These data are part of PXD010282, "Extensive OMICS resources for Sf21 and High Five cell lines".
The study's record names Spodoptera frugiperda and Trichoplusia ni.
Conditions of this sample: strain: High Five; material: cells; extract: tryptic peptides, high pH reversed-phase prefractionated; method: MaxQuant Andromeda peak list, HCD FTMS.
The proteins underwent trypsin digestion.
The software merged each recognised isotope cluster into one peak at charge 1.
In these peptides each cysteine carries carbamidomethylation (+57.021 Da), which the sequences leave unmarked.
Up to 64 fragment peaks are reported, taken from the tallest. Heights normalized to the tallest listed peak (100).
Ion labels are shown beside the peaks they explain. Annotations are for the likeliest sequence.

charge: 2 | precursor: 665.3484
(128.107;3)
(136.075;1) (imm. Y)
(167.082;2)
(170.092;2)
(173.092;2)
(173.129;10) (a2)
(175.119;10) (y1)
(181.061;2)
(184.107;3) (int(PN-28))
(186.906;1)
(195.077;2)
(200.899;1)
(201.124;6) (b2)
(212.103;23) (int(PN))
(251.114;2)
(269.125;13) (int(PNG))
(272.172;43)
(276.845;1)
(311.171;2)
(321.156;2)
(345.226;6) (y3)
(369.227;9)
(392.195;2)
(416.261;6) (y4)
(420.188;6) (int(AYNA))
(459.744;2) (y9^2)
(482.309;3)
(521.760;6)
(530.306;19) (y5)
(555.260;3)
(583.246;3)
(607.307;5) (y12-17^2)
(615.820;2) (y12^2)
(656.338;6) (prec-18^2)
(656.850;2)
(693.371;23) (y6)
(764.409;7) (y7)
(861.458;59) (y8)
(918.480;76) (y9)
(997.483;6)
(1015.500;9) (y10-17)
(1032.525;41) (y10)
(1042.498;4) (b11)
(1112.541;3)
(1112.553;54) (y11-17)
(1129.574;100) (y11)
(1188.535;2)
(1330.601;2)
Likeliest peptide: VTPNGPAYNAGLR
Probability: 99%
Modified residues: none
Elemental formula: C58H92N18O18
Explained intensity: 82%
Neutral mass: 1328.682 Da
Stretches of unproven order: none